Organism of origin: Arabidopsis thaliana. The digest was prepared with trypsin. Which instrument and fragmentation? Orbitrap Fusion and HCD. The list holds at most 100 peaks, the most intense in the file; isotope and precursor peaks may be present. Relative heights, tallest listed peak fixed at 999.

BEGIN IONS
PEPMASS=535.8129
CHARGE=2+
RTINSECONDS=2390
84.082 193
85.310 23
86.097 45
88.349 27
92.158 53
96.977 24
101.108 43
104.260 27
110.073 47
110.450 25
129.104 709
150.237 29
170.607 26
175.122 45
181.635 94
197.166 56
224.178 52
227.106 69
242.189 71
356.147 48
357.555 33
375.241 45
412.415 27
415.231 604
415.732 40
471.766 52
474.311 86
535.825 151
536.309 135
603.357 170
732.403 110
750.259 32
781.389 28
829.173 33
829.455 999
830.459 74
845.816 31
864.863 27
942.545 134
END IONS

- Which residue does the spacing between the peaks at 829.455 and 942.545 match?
  Observed 113.090, residue mass 113.084, matched to leucine or isoleucine (L/I).

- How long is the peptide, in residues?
  9 amino acid residues.

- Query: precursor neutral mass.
  Subtract 1.00728 from the m/z and multiply the result by 2: 1069.611 Da.

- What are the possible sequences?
  1. KLPEEVSLR 99%

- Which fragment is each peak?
  m/z 84.08: imm(K-17)
m/z 86.10: imm(L/I)
m/z 101.11: a1
m/z 175.12: y1
m/z 224.18: b2-18
m/z 227.11: int(PE)
m/z 242.19: b2
m/z 375.24: y3
m/z 415.23: y7^2
m/z 415.73: y7^2 M+1
m/z 474.31: y4
m/z 535.83: precursor^2
m/z 603.36: y5
m/z 732.40: y6
m/z 829.46: y7
m/z 830.46: y7 M+1
m/z 942.55: y8

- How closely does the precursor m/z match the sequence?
  Since the calculated m/z is 535.8139, the error works out to -1.8 ppm.

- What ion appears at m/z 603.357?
  m/z 603.357 is assigned as y5, that is, the last 5 residues (EVSLR), charge 1+.

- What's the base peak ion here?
  The ion y7 accounts for m/z 829.455: the last 7 residues (PEEVSLR), charge 1+.

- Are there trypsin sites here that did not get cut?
  Yes; the enzyme missed 1, after K1.